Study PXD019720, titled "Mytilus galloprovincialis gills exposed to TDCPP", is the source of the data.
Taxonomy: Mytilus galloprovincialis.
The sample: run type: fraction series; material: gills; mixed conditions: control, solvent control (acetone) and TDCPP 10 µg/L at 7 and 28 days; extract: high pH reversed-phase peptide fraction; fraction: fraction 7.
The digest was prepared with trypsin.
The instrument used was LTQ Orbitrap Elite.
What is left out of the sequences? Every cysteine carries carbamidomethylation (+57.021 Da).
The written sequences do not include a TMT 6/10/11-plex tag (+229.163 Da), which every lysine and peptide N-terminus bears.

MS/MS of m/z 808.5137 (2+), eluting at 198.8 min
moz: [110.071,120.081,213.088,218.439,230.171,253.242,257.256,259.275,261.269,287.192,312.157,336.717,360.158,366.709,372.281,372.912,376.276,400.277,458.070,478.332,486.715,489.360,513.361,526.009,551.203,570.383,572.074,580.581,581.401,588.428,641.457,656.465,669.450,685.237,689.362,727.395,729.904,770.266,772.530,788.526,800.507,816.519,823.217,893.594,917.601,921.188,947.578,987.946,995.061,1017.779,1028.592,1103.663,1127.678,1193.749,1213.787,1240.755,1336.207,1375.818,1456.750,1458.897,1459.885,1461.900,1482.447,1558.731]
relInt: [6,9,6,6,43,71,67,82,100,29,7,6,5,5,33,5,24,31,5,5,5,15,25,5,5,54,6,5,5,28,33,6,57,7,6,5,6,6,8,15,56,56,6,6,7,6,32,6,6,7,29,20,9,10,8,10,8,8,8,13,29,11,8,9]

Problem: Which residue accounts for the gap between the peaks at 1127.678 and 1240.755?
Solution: The observed gap, 113.077, agrees with the residue mass of leucine or isoleucine (L/I), 113.084.

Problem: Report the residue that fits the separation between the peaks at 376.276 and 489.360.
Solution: The peaks are 113.084 apart, matching leucine or isoleucine (L/I) with residue mass 113.084.

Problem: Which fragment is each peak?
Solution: 376.28 y1 +K | 489.36 y2 +L | 588.43 y3 +V | 800.51 y5 +PD | 947.58 y6 +F | 1103.66 y8 +GV | 287.19 b1 +G | 400.28 b2 +I | 513.36 b3 +L | 570.38 b4 +G | 669.45 b5 +V | 816.52 b6 +F | 1028.59 b8 +PD | 1127.68 b9 +V | 1240.76 b10 +L | 372.28 a2 | 641.46 a5 | 788.53 a6 | 213.09 internal PD | 312.16 internal PDV | 360.16 internal FPD | 120.08 immonium F | 230.17 cleaved tag

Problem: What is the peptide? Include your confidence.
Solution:
1. GILGVFPDVLK (prob. 99%)

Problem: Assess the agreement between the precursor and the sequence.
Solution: Calculated m/z 808.5130 implies an error of +0.9 ppm.

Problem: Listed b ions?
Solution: b1, b2, b3, b4, b5, b6, b8, b9 and b10.

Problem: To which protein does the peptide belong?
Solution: Sorting nexin-9/18/33 (MGAL_10B025946, A0A8B6FJP1), residues 473 to 483.

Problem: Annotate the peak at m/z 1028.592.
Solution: The m/z 1028.592 peak is b8, meaning the first 8 residues (GILGVFPD), charge 1+.